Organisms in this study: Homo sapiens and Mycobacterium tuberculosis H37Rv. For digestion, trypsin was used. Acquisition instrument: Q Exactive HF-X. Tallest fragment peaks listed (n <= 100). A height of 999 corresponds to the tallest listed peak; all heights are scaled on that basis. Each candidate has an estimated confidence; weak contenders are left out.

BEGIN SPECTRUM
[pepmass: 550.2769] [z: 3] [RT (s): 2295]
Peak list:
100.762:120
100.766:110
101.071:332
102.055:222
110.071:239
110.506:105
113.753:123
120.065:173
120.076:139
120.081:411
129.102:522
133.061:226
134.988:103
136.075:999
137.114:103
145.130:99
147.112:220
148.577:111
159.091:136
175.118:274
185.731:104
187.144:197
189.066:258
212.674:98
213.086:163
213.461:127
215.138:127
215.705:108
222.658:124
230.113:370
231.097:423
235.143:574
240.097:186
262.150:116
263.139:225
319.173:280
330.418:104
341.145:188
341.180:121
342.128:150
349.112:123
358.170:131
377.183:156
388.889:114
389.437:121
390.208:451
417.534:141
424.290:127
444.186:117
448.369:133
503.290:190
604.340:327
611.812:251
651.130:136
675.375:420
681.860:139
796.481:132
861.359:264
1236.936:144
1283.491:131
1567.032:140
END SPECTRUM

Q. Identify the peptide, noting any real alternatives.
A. ITGNSSADDIATLAGSR 0.99

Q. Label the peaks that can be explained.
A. y1 = 175.118, a2 = 187.144, b2 = 215.138, y2 = 262.150, y3 = 319.173, y4 = 390.208, y5 = 503.290, y6 = 604.340, y7 = 675.375, b9 = 861.359

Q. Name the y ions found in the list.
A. y1, y2, y3, y4, y5, y6 and y7.

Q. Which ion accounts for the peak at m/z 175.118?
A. The peak at m/z 175.118 is the ion y1, which here means the last residue (R), charge 1+.

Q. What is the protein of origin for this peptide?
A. Lipoprotein LprA (lprA, P9WK55, Mycobacterium tuberculosis), residues 175 to 191.

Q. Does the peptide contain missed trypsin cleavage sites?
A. No missed sites.